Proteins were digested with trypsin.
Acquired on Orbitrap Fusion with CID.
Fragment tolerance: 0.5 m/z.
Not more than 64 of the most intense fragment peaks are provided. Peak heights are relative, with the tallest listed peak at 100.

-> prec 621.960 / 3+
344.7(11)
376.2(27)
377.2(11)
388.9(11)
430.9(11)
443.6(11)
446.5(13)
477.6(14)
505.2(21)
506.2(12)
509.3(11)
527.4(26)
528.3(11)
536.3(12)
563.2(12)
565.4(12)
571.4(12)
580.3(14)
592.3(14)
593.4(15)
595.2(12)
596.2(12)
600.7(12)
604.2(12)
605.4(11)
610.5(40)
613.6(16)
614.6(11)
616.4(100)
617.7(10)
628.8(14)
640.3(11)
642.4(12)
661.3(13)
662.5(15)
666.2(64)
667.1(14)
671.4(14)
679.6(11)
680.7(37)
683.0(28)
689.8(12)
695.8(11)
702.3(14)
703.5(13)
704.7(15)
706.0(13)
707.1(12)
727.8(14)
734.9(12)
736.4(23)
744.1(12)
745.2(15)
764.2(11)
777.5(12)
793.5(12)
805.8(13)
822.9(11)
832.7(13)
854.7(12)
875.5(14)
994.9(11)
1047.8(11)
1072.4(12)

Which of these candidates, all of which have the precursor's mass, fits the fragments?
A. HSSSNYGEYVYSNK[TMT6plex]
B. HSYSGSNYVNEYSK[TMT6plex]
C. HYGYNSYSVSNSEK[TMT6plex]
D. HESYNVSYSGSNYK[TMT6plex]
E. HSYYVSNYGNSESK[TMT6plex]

Option C: HYGYNSYSVSNSEK[TMT6plex].

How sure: 98%
What each peak is: 376.2 = y1 | 505.2 = y2 | 592.3 = y3 | 793.5 = y5 | 536.3 = b9++ | 680.7 = b12++